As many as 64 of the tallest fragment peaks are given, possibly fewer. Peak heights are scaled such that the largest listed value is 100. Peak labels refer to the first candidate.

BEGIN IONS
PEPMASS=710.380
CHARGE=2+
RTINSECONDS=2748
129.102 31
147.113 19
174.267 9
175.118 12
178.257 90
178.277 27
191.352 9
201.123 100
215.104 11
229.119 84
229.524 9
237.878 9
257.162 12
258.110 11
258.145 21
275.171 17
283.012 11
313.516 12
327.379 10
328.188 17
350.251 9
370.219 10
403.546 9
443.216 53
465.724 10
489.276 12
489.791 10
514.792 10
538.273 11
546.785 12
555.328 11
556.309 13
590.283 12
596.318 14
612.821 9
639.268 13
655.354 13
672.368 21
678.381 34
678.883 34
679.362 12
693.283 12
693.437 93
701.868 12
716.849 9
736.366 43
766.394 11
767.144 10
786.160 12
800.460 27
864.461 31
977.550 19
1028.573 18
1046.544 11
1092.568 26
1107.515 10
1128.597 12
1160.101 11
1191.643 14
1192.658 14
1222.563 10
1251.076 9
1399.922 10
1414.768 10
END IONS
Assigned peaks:
147.113 → y1
275.171 → y2
736.366 → y7
864.461 → y8
977.550 → y9
489.276 → y9(2+)
1092.568 → y10
546.785 → y10(2+)
1191.643 → y11
596.318 → y11(2+)
229.119 → b2
328.188 → b3
443.216 → b4
129.102 → y1-H2O
257.162 → y2-H2O
258.145 → y2-NH3
672.368 → y7-CH4SO
800.460 → y8-CH4SO
1028.573 → y10-CH4SO
514.792 → y10-CH4SO(2+)
538.273 → y10-NH3(2+)
201.123 → a2
678.381 → precursor-CH4SO(2+)
701.868 → precursor-NH3(2+)
678.883 → precursor-CH4SO(2+) 13C
Best match: DIVDIKGM[Oxidation]GTVQK
Estimated confidence: high, 99%
PTMs: oxidation on M8; Molecular formula: C60H106N16O21S; Bond coverage: 7 of 12; From protein: Large ribosomal subunit protein eL21 (RPL21, P46778); Location: 38-50; Species: Homo sapiens

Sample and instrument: The sample analysed here came from Homo sapiens. The samples were not digested with a protease. Fragmentation: HCD.